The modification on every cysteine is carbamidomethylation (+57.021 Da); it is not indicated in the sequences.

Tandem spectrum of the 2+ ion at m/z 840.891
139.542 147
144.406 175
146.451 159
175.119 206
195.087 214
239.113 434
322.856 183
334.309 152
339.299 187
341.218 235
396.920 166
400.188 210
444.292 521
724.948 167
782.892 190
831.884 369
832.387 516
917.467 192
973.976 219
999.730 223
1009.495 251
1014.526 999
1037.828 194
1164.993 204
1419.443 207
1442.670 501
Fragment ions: 175.119 y1 | 444.292 y4 | 917.467 y9 | 1014.526 y10 | 1442.670 y14 | 239.113 b2 | 831.884 precursor-H2O 2+ | 832.387 precursor-H2O 2+ M+1
Putative peptide: HTGPNCPETAGDGLVR
Conf.: probable, 90%
Modified residues: only the fixed ones
Bond coverage: 5 of 15
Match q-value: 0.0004
Protein: Heterogeneous nuclear ribonucleoprotein H1 (hnrnph1, A0A671U8X9)
Location: 94-109
Taxon: Sparus aurata
Residues whose order the peaks leave open: H1-T2, G3-C6, E8-D12, G13-V15

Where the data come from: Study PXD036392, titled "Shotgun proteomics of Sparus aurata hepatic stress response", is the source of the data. The sample derives from Sparus aurata. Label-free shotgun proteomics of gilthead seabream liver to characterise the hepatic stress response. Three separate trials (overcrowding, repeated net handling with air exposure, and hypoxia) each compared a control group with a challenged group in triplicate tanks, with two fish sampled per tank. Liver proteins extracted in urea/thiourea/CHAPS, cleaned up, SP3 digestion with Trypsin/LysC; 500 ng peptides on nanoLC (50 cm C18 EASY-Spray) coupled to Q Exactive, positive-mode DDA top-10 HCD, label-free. The sample: material: liver; trial: net handling; time: 45 days. Peptides were generated by digestion with trypsin. Source instrument: Q Exactive.